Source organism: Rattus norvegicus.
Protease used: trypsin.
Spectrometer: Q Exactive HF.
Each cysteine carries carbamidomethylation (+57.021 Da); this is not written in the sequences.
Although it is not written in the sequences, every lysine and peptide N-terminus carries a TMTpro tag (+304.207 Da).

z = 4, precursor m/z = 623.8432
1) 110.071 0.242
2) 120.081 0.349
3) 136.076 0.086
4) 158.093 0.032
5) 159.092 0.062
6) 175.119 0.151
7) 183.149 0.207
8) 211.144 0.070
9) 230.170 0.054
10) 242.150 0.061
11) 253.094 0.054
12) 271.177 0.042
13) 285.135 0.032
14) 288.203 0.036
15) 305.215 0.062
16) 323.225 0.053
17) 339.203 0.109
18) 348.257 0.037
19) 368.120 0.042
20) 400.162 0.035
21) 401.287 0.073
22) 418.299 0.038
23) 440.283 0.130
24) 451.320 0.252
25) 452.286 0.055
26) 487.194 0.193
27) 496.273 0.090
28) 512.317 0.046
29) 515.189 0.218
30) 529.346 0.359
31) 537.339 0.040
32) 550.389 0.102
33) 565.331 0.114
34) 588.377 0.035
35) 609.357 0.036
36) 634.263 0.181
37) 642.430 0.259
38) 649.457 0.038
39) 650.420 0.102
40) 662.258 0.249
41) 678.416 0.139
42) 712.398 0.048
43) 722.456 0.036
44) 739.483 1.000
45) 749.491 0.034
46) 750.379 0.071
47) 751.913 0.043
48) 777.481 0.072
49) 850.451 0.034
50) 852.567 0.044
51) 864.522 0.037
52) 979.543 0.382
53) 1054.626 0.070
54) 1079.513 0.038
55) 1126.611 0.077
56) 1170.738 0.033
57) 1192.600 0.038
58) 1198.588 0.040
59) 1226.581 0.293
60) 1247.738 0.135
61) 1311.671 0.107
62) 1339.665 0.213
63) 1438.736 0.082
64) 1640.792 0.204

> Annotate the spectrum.
175.119 is y1 | 288.203 is y2 | 401.287 is y3 | 529.346 is y4 | 642.430 is y5 | 739.483 is y6 | 852.567 is y7 | 1054.626 is y9 | 452.286 is b1 | 1226.581 is b7 | 1339.665 is b8 | 1438.736 is b9 | 1640.792 is b11 | 158.093 is y1-NH3 | 271.177 is y2-NH3 | 512.317 is y4-NH3 | 722.456 is y6-NH3 | 1198.588 is a7 | 1311.671 is a8 | 183.149 is internal-IP-CO | 211.144 is internal-IP | 242.150 is internal-IQ | 253.094 is internal-DH | 285.135 is internal-HF | 339.203 is internal-PIQ | 368.120 is internal-DDH | 400.162 is internal-DHF | 515.189 is internal-DDHF | 110.071 is Imm-H | 120.081 is Imm-F | 136.076 is Imm-Y | 305.215 is whole tag

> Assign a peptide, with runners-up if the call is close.
FDDHFPYLVSDIPIQLLR (99%)

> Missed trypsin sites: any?
Zero.

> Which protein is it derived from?
25-hydroxycholesterol 7-alpha-hydroxylase (Cyp7b1, Q63688), residues 124 to 141.

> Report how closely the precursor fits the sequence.
0.0 ppm, based on a calculated m/z of 623.8432.